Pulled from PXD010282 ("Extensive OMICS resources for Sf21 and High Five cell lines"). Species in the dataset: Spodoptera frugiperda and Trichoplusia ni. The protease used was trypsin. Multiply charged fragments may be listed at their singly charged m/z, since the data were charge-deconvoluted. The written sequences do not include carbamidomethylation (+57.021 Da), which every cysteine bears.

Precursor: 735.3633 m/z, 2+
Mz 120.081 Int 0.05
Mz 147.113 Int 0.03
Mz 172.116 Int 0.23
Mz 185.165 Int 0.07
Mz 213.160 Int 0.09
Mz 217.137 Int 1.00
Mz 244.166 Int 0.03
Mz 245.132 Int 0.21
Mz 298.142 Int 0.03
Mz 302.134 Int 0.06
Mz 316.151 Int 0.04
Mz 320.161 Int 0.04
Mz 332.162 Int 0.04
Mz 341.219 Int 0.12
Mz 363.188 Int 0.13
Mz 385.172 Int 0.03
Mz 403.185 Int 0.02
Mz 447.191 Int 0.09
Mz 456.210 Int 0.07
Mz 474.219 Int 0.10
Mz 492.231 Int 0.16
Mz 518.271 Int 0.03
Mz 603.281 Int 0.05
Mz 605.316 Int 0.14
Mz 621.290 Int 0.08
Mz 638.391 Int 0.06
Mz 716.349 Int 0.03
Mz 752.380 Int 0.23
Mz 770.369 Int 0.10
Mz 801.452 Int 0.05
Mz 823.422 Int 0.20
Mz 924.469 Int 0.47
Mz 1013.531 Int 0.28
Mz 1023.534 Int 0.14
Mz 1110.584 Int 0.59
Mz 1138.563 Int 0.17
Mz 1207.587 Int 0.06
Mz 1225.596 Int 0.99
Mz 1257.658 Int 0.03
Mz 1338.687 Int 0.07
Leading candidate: MISDVTAFIESEK [confident, 99%]
Modified residues: none; Chemical formula: C64H104N14O23S; Mass error: +0.1 ppm; Share of listed intensity explained: 70%; Backbone bonds with an ion: 11 of 12; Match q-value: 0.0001; Protein match: Nesprin-1-like isoform X1 (LOC113497210, A0A7E5VVT2); Measured neutral mass: 1468.712 Da
What each peak is: 120.08 F immonium, 147.11 y1, 217.14 a2, 245.13 b2, 298.14 ISD-H2O internal, 302.13 SDV internal, 316.15 ISD internal, 320.16 TAF internal, 332.16 b3, 363.19 y3, 403.19 SDVT internal, 447.19 b4, 474.22 y4-H2O, 492.23 y4, 605.32 y5, 752.38 y6, 823.42 y7, 924.47 y8, 1023.53 y9, 1138.56 y10, 1207.59 y11-H2O, 1225.60 y11, 1338.69 y12